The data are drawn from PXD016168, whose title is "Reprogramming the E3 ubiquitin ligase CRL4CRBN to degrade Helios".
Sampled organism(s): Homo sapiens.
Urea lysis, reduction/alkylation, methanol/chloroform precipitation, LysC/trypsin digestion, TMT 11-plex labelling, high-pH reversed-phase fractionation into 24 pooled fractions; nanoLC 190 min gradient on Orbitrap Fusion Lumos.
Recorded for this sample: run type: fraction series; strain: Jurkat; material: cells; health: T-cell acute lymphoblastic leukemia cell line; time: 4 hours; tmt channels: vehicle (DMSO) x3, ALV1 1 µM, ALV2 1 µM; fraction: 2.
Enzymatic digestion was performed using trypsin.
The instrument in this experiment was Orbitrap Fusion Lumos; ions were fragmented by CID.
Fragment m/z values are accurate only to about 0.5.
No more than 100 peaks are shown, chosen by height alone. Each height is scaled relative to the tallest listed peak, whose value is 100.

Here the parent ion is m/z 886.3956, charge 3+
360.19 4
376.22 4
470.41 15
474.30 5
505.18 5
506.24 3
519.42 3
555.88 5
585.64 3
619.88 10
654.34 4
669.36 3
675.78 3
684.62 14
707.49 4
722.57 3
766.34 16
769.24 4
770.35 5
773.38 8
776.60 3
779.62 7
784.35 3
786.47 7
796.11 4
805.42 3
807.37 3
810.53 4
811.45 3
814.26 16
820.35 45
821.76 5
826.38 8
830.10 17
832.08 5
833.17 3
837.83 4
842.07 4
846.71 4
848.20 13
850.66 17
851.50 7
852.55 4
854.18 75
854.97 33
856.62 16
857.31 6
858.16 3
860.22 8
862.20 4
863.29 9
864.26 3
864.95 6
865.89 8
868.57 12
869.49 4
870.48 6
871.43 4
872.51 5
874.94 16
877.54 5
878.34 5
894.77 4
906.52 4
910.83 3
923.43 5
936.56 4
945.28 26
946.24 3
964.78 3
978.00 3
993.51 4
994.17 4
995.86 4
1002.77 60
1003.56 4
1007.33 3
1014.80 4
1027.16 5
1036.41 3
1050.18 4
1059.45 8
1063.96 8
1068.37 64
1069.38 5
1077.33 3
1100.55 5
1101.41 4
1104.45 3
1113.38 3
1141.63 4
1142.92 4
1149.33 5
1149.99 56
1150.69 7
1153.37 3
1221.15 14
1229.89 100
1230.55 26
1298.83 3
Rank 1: AQC(cam)YMDTEQYEEAVRDYEK(tmt)
Confidence in the match: 99%
Chemical formula: C110[13C]4H170N27[15N]O41S2
Theoretical neutral mass: 2656.1624 Da
Precursor error: +1.0 ppm
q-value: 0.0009
Source protein: DnaJ homolog subfamily C member 7 (DNAJC7, Q99615)
Protein's organism: Homo sapiens
Observed mass: 2656.165 Da
Assigned peaks:
y17++: 1229.89
y15++: 1068.37
y14++: 1002.77
y16++: 1149.99
y17+++: 820.35
y13++: 945.28
y11++: 830.10
y5++: 470.41
y9++: 684.62
y8++: 619.88
b14++: 860.22
y15-NH3++ or y15-H2O++: 1059.45
b3+: 360.19
y1+: 376.22
b6+: 769.24
b5+: 654.34